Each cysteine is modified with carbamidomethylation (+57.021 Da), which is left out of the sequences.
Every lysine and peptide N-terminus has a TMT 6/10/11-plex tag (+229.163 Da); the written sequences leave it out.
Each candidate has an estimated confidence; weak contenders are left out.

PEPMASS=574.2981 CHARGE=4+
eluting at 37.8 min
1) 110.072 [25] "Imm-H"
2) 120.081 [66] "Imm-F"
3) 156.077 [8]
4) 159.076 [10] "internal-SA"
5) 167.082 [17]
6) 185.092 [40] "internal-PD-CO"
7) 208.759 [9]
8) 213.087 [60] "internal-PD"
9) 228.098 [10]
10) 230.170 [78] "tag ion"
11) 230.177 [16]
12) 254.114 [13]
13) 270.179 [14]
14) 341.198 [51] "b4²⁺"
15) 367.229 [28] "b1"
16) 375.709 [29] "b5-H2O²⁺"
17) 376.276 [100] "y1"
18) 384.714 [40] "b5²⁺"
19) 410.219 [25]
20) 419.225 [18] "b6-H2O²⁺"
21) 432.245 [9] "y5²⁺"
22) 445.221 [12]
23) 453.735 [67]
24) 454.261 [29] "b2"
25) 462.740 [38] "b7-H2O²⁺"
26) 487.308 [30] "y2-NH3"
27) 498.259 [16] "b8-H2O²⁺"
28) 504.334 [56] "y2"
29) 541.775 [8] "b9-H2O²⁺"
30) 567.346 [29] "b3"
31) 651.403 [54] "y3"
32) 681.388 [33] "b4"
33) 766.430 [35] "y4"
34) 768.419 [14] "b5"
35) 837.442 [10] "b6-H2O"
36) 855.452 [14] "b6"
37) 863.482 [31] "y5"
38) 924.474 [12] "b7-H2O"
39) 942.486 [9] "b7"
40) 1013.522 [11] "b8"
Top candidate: HSLNSSSASTTEPDFQK (0.99)
Molecular formula: C92[13C]8H158N24[15N]2O35
Measured neutral mass: 2293.163 Da
Residues whose order the peaks leave open: S9-E12

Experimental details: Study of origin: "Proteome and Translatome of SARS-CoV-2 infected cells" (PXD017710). Sample organism: Homo sapiens. The proteins were cleaved with trypsin. Acquired on Q Exactive HF with HCD.